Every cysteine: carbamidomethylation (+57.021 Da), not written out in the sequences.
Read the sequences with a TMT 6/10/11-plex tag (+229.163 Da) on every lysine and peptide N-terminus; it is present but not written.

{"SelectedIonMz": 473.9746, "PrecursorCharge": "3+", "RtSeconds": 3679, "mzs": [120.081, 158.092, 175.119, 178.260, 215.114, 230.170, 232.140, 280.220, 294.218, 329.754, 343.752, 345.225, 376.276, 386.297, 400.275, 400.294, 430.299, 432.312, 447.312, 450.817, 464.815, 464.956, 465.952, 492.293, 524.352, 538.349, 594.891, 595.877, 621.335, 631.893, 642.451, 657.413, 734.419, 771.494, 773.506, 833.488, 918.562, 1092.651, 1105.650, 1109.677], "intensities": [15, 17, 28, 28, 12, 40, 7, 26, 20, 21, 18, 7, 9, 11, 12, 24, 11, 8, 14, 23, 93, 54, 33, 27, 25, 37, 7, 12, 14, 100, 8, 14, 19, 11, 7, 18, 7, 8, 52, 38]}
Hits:
1) KVLEFLGR 99%
Mods: only the fixed ones
Formula: C61[13C]8H116N14[15N]2O15
Calculated monoisotopic mass: 1418.9015 Da
Precursor error: +0.3 ppm
Bonds covered: 7 of 7
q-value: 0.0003
Precursor neutral mass: 1418.902 Da
Order not shown by the fragments: none
Assigned peaks: 464.815 -> b4 2+, 230.170 -> cleaved tag, 538.349 -> b5 2+, 175.119 -> y1, 492.293 -> y4, 400.294 -> b3 2+, 294.218 -> b1 2+, 734.419 -> y6, 833.488 -> y7, 343.752 -> b2 2+, 158.092 -> y1-NH3, 120.081 -> F immonium, 621.335 -> y5, 215.114 -> y2-NH3, 594.891 -> b6 2+, 345.225 -> y3, 232.140 -> y2

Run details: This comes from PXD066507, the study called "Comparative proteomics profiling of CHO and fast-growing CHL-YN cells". The sample is from Cricetulus griseus. Recorded for this sample: tmt channels: CHO-K1-IgG cells, CHL-YN-IgG cells, lung tissue (triplicates); fraction: 23. The peptides result from digestion with trypsin. The peptide ions were fragmented by HCD; the mass spectrometer was Orbitrap Fusion Lumos.